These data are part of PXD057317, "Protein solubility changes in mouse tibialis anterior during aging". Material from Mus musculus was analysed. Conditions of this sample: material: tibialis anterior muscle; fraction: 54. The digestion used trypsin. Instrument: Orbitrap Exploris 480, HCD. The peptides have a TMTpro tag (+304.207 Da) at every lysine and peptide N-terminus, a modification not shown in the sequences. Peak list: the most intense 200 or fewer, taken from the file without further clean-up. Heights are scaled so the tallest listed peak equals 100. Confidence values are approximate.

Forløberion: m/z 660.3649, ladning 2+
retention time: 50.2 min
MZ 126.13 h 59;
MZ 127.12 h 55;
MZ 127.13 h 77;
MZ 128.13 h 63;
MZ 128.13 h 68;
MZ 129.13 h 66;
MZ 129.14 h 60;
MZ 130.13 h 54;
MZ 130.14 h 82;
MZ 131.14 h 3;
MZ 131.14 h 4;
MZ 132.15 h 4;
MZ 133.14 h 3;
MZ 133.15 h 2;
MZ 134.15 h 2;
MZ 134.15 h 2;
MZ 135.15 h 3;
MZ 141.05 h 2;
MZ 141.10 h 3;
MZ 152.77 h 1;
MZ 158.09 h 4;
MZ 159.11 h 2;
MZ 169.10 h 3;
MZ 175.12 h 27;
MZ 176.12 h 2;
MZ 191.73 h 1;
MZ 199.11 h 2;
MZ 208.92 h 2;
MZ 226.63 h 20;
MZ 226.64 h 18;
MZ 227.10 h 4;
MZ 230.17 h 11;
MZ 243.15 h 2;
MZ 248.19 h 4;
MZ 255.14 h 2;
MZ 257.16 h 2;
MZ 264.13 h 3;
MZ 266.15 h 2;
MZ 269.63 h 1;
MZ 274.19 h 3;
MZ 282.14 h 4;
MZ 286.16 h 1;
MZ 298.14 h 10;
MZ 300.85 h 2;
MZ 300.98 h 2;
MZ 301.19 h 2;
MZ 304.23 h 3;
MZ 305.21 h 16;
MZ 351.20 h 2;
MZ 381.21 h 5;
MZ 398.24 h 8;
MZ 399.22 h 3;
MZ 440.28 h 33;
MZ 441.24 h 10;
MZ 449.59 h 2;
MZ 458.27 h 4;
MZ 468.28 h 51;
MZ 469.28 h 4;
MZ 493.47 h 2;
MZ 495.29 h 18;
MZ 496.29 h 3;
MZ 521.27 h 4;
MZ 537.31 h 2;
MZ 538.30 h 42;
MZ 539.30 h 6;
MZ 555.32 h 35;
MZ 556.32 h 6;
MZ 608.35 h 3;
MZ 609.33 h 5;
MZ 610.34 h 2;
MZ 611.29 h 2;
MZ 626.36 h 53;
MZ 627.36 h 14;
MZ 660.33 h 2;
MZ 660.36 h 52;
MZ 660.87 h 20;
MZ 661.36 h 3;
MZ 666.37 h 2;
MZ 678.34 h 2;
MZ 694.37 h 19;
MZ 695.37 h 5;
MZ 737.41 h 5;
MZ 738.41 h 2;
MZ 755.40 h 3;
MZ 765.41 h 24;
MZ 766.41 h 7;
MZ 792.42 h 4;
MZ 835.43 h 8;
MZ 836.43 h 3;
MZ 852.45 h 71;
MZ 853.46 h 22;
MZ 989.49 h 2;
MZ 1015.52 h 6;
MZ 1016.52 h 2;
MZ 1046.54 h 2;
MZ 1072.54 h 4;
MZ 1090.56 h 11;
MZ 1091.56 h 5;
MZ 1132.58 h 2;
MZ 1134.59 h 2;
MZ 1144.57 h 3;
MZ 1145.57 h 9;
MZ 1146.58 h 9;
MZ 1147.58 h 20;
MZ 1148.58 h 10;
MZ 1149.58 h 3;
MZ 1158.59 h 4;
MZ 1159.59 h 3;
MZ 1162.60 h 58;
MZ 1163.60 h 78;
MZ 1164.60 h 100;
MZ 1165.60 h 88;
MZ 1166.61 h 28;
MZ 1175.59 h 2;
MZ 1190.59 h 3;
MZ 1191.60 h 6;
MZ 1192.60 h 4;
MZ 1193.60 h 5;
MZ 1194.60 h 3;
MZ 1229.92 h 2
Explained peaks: 175.12 -> y1 +R, 274.19 -> y2 +V, 458.27 -> y4 +PS, 555.32 -> y5 +P, 626.36 -> y6 +A, 755.40 -> y7 +E, 852.45 -> y8 +P, 468.28 -> b1 +Y, 694.37 -> b3 +PE, 765.41 -> b4 +A, 1046.54 -> b7 +PPS, 158.09 -> y1-NH3, 257.16 -> y2-NH3, 441.24 -> y4-NH3, 537.31 -> y5-H2O, 538.30 -> y5-NH3, 608.35 -> y6-H2O, 609.33 -> y6-NH3, 835.43 -> y8-NH3, 440.28 -> a1, 666.37 -> a3, 737.41 -> a4, 660.36 -> p(2+), 141.10 -> int(AP-CO), 169.10 -> int(AP), 199.11 -> int(PE-CO), 227.10 -> int(PE), 264.13 -> int(PPS-H2O), 266.15 -> int(APP), 282.14 -> int(PPS), 298.14 -> int(PEA), 381.21 -> int(PPSV), 305.21 -> whole tag, 126.13 -> reporter ion, 127.12 -> reporter ion, 127.13 -> reporter ion, 128.13 -> reporter ion, 128.13 -> reporter ion, 129.13 -> reporter ion, 129.14 -> reporter ion, 130.13 -> reporter ion, 130.14 -> reporter ion, 131.14 -> reporter ion, 131.14 -> reporter ion, 132.15 -> reporter ion, 133.14 -> reporter ion, 133.15 -> reporter ion, 134.15 -> reporter ion, 134.15 -> reporter ion, 135.15 -> reporter ion, 176.12 -> y1+i, 469.28 -> b1+i, 539.30 -> y5-NH3+i, 556.32 -> y5+i, 610.34 -> y6-NH3+i, 627.36 -> y6+i, 660.87 -> p(2+)+i, 661.36 -> p(2+)+2i, 695.37 -> b3+i, 738.41 -> a4+i, 766.41 -> b4+i, 836.43 -> y8-NH3+i, 853.46 -> y8+i
Top candidate: YPEAPPSVR
ID confidence: 99%
Lower-ranked matches: -
Bond coverage: 7 of 8; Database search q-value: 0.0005; Measured neutral mass: 1318.715 Da; Order not shown by the fragments: P6-S7